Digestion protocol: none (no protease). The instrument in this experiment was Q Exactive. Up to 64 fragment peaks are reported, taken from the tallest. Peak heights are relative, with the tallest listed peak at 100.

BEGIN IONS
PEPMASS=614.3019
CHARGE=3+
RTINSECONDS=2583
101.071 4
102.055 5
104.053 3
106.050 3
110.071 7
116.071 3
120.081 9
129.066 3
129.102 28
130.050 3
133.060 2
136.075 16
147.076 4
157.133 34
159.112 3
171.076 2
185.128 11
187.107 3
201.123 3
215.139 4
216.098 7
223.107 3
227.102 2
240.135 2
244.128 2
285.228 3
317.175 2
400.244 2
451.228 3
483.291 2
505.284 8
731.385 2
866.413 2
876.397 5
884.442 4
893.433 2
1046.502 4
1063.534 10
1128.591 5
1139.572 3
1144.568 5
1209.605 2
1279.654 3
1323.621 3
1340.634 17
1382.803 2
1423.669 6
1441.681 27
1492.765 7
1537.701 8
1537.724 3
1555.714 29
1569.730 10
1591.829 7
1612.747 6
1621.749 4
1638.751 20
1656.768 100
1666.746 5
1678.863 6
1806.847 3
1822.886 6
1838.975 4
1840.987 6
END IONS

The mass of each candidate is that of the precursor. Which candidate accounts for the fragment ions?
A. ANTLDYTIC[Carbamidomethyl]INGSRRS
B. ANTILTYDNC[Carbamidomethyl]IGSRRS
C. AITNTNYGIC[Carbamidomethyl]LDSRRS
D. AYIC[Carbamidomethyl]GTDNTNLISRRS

Which one? C, AITNTNYGIC[Carbamidomethyl]LDSRRS.

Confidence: 99%
Peak identities: 106.05 y1, 136.08 immonium Y, 157.13 a2, 185.13 b2, 215.14 int. IT, 216.10 int. TN, 400.24 y3-H2O, 505.28 y4, 876.40 y7-NH3, 893.43 y7, 1046.50 y9-NH3, 1063.53 y9, 1323.62 y11-NH3, 1340.63 y11, 1423.67 b13, 1441.68 y12, 1537.72 y13-H2O, 1555.71 y13, 1638.75 y14-H2O, 1656.77 y14